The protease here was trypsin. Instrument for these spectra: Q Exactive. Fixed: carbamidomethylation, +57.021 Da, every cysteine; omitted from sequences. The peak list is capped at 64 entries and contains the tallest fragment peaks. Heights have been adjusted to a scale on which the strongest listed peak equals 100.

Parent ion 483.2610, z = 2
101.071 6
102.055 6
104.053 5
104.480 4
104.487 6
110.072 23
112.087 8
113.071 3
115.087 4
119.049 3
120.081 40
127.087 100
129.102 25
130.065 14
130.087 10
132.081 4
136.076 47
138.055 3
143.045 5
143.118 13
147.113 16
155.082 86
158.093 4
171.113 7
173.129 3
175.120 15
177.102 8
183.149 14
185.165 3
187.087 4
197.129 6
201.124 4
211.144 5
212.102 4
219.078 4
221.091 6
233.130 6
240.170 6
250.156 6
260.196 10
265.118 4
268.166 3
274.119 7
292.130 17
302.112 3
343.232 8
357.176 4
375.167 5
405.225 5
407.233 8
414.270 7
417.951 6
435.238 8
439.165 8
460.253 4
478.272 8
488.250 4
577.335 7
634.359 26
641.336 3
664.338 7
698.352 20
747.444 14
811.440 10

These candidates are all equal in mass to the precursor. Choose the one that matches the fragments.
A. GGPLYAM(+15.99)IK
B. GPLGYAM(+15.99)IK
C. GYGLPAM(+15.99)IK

Answer: B
Matching the b and y ions to the spectrum gives 7 for A, 10 for B and 6 for C.

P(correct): 99%
Peaks accounted for: y1 (147.11) | y2 (260.20) | y3 (407.23) | y4 (478.27) | y5 (641.34) | y6 (698.35) | y7 (811.44) | b2 (155.08) | b3 (268.17) | b5 (488.25) | y1-H2O (129.10) | y1-NH3 (130.09) | y3-CH4SO (343.23) | y4-CH4SO (414.27) | y5-CH4SO (577.34) | y6-CH4SO (634.36) | y7-CH4SO (747.44) | b3-H2O (250.16) | a2 (127.09) | a3 (240.17) | a5 (460.25) | internal-LG-CO (143.12) | internal-LG (171.11) | internal-PL-CO (183.15) | internal-PL (211.14) | internal-AM(+15.99) (219.08) | internal-GY (221.09) | internal-GYA (292.13) | internal-GYAM(+15.99) (439.17) | Imm-M (104.05) | Imm-Y (136.08)